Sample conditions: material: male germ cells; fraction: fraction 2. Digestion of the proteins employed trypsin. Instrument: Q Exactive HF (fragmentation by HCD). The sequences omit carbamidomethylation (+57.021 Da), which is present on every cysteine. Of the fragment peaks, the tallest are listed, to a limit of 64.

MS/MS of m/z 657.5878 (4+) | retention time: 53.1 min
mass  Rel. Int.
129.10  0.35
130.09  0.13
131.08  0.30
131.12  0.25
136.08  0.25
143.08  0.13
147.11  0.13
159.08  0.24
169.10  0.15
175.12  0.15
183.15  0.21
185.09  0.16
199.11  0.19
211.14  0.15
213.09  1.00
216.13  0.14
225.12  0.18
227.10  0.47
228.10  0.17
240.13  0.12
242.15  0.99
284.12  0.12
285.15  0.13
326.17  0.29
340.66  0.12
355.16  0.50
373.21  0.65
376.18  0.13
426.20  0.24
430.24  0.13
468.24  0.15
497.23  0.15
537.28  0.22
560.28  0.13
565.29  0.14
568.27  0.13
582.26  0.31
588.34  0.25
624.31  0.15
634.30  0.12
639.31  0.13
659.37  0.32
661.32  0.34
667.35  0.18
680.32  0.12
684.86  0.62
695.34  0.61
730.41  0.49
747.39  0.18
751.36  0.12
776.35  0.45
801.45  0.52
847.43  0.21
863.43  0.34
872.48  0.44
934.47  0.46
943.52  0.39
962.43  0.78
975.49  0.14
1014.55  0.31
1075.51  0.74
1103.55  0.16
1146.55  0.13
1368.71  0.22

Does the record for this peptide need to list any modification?
Negative.

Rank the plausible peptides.
ASSAGAHLPAAPDLPEQAAAAAASKPEK
Confidence in the match: firm

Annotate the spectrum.
y(1)-H2O = 129.10 | y(1)-NH3 = 130.09 | a(2) = 131.08 | int AA = 143.08 | y(1) = 147.11 | b(2) = 159.08 | int PA = 169.10 | int LP-CO = 183.15 | int PD-CO = 185.09 | int PE-CO = 199.11 | int LP = 211.14 | int PD = 213.09 | int SK = 216.13 | int PE = 227.10 | b(3)-H2O = 228.10 | int PAA = 240.13 | y(4)-H2O++ = 242.15 | int APD = 284.12 | int AAAA = 285.15 | int PDL = 326.17 | int PEQ = 355.16 | y(3) = 373.21 | int PEQA = 426.20 | int LPEQ = 468.24 | int PEQAA = 497.23 | y(17)+++ = 565.29 | int PEQAAA = 568.27 | b(7) = 582.26 | y(5) = 588.34 | y(6) = 659.37 | a(8) = 667.35 | int PDLPEQ = 680.32 | y(14)++ = 684.86 | b(8) = 695.34 | y(7) = 730.41 | y(8) = 801.45 | y(17)++ = 847.43 | b(10) = 863.43 | y(9) = 872.48 | b(11) = 934.47 | y(10) = 943.52 | y(11) = 1014.55 | b(13) = 1146.55 | y(14) = 1368.71

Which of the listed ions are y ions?
y1, y3, y5, y6, y7, y8, y9, y10, y11, y14 and y17.

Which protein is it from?
Isoform 4 of TSC22 domain family protein 3 (Tsc22d3, Q9Z2S7-4), residues 6 to 33.

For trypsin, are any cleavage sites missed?
No missed sites.

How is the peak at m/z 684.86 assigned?
m/z 684.86 is labelled y(14)++, which refers to the last 14 residues (PEQAAAAAASKPEK), charge 2+.